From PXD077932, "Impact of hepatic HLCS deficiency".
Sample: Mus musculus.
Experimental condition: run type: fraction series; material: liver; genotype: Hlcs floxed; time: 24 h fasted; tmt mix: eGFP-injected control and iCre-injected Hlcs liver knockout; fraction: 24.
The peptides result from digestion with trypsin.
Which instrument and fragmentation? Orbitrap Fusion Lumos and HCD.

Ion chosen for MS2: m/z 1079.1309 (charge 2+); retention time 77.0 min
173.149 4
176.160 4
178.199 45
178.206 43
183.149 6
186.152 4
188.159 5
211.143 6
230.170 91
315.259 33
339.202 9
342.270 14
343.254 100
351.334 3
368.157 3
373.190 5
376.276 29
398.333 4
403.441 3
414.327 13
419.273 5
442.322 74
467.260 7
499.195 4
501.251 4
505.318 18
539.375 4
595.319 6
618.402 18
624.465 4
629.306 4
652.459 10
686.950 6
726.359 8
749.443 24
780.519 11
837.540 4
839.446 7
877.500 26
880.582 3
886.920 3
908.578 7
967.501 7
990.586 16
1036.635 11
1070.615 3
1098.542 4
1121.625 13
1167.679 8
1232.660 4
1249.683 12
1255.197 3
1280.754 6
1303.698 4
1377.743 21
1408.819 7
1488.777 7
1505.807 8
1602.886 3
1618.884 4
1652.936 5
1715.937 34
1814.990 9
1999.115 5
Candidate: (+229.16)-IVPLQGAQMLQMLEK(+229.16) [firm, 99%]
Formula: C91[13C]8H171N21[15N]2O25S2 | Share of listed intensity explained: 77% | Bond coverage: 14 of 14 | Source protein: Glycine N-acyltransferase (Glyat, Q91XE0) | Protein's organism: Mus musculus
Identified fragments:
ion	m/z
internal PL-CO	183.149
internal PL	211.143
whole tag	230.170
a1	315.259
internal PLQ	339.202
b1	343.254
internal QML	373.190
y1	376.276
a2	414.327
b2	442.322
internal PLQGA	467.260
internal QMLQ	501.251
y2	505.318
b3	539.375
internal PLQGAQ	595.319
y3	618.402
a4	624.465
b4	652.459
y4	749.443
b5	780.519
b6	837.540
y5	877.500
a7	880.582
b7	908.578
y6	990.586
b8	1036.635
parent-NH3^2	1070.615
y7	1121.625
b9	1167.679
y8-NH3	1232.660
y8	1249.683
b10	1280.754
y9-NH3	1303.698
y10	1377.743
b11	1408.819
y11-NH3	1488.777
y11	1505.807
y12	1618.884
b13	1652.936
y13	1715.937